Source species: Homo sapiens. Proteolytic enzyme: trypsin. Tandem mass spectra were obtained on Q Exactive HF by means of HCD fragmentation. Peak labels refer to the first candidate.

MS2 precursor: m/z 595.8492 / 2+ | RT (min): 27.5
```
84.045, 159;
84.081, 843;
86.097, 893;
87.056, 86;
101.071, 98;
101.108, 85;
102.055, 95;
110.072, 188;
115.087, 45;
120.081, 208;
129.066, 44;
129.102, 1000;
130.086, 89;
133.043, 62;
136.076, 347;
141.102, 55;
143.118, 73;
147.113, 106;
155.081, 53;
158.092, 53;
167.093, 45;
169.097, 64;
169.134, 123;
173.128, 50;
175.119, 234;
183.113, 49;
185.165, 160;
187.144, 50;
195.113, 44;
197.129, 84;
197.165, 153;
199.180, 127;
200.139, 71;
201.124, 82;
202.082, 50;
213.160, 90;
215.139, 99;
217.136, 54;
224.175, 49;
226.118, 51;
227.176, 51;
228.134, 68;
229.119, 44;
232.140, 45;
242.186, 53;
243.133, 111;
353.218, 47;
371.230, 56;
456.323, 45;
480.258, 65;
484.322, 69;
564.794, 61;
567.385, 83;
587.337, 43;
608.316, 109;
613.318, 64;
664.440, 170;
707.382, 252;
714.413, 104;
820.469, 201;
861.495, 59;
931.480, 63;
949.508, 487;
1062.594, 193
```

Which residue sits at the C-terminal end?
Arginine, symbol R.

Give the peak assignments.
175.119 y1 +R, 480.258 y4 +FAS, 608.316 y5 +Q, 707.382 y6 +V, 820.469 y7 +I, 949.508 y8 +E, 1062.594 y9 +I, 242.186 b2 +KI, 371.230 b3 +E, 158.092 y1-NH3, 224.175 b2-H2O, 353.218 b3-H2O, 101.108 a1, 587.337 parent-NH3++, 84.045 E-H2O immonium, 84.081 K-NH3 immonium, 86.097 L/I immonium, 101.071 Q immonium, 102.055 E immonium, 120.081 F immonium

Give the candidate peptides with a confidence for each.
KIEIVQFASR 0.99